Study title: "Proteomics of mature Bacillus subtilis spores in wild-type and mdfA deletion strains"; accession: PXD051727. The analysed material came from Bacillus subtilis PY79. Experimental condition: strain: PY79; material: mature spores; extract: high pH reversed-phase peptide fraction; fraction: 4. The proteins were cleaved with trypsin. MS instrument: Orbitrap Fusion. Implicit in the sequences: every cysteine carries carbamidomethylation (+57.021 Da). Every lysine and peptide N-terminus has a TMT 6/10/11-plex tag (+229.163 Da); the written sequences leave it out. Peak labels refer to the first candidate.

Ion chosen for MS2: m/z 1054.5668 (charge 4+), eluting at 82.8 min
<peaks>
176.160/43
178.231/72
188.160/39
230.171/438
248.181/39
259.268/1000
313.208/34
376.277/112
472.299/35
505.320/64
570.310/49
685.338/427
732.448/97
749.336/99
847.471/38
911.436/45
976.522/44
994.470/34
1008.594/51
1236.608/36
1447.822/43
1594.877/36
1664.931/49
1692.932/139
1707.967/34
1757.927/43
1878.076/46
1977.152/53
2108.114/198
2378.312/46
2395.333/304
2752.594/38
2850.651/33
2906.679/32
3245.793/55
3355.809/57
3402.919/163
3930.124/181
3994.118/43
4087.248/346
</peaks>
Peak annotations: 376.277 = y1; 505.320 = y2; 732.448 = y4; 847.471 = y5; 976.522 = y6; 1447.822 = y8; 1594.877 = y9; 1707.967 = y10; 1878.076 = y12; 1977.152 = y13; 2395.333 = y17; 2752.594 = y18; 749.336 = b5; 2378.312 = y17-NH3; 3402.919 = y24-CH4SO; 570.310 = b4-CH4SO; 685.338 = b5-CH4SO; 911.436 = b7-CH4SO; 230.171 = cleaved tag
ID: M[+15.9949]AGEDPEM[+15.9949]IEVKPGYTVGLLFNKEDQVEK (very likely, 90%)
Chemical formula: C176[13C]16H308N38[15N]4O58S2 | Calculated monoisotopic mass: 4214.2302 Da | Error: +1.9 ppm | Explained intensity: 46% | Bond coverage: 13 of 28 | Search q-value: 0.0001 | Species: Bacillus subtilis | Observed mass: 4214.238 Da